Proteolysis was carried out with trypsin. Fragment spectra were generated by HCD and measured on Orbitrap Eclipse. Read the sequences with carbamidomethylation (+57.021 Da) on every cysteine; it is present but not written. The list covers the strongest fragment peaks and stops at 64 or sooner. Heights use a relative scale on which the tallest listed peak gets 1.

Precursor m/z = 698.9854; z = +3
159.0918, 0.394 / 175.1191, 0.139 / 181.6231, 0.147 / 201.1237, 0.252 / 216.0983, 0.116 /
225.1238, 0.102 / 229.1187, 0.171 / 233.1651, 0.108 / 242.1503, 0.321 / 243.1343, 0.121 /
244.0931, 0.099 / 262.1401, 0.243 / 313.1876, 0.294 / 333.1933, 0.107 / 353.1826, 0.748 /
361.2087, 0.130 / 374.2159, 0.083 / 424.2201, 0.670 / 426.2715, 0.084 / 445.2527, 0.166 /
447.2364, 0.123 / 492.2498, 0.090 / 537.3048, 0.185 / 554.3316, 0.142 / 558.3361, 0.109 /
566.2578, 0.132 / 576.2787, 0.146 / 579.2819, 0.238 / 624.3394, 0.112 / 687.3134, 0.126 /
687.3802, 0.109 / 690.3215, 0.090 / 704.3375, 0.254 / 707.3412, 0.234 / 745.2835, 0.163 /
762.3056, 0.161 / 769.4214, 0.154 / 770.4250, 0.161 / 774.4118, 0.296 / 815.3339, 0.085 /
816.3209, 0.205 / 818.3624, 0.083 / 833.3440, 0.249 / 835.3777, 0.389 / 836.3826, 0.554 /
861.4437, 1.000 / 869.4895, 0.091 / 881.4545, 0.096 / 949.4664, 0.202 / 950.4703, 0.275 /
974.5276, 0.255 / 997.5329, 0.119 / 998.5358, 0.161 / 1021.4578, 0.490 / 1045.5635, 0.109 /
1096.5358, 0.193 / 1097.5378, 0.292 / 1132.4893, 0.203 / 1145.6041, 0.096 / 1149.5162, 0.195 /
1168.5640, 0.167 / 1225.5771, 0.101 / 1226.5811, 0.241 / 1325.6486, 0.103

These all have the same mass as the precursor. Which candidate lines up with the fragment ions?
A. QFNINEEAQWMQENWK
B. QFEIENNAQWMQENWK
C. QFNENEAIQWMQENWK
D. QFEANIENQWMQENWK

QFNENEAIQWMQENWK (C). Matched b and y ions by option: 7 for A, 7 for B, 9 for C and 7 for D.

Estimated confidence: 99%
Fragment assignments: [(1021.46, "y7"), (159.09, "immonium W"), (835.38, "y6"), (704.34, "y5"), (833.34, "b7"), (816.32, "b7-NH3"), (1132.49, "y8-NH3"), (1149.52, "y8"), (745.28, "b6-NH3"), (762.31, "b6"), (576.28, "y4"), (566.26, "y8-H2O++"), (687.31, "y5-NH3"), (447.24, "y3"), (333.19, "y2"), (815.33, "b7-H2O")]
Probably co-isolated: LQALQSQVEFLEQSMVDK/3 at m/z 698.36, with b2 242.15, y2 262.14, b3 313.19, y3 361.21, b4 426.27, y4 492.25, b5 554.33, y5 579.28, y6 707.34, b7 769.42, y7 836.38, y8 949.47, b9 997.53, y9 1096.54, y10 1225.58